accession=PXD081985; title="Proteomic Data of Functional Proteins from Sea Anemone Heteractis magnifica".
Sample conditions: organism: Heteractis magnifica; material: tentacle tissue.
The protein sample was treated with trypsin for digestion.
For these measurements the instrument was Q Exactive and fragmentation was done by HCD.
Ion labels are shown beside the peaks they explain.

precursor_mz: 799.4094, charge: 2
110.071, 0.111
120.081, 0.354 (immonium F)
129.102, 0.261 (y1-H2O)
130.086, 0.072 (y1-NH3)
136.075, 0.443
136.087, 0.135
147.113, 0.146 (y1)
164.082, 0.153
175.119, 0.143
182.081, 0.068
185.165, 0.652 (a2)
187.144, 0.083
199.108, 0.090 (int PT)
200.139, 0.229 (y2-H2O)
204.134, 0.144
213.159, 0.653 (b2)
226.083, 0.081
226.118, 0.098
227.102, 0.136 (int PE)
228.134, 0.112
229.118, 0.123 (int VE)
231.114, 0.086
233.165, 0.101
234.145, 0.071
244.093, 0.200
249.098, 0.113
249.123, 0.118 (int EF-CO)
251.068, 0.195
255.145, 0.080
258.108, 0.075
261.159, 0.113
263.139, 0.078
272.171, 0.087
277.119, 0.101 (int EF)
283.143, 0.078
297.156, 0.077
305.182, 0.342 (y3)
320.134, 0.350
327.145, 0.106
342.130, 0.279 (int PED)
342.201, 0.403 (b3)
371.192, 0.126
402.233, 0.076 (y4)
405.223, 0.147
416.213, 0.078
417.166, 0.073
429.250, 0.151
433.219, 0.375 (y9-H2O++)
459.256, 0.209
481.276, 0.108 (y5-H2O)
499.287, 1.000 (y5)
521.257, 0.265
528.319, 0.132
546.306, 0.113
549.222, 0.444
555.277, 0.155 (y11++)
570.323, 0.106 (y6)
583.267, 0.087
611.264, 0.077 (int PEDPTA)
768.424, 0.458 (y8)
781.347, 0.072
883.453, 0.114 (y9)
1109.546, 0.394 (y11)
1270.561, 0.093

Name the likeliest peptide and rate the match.
LVEFPEDPTAPPSAK
Match probability: 0.99
Runners-up: none in contention

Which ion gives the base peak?
Ion: y5. m/z: 499.287. Corresponds to the last 5 residues (PPSAK), charge 1+.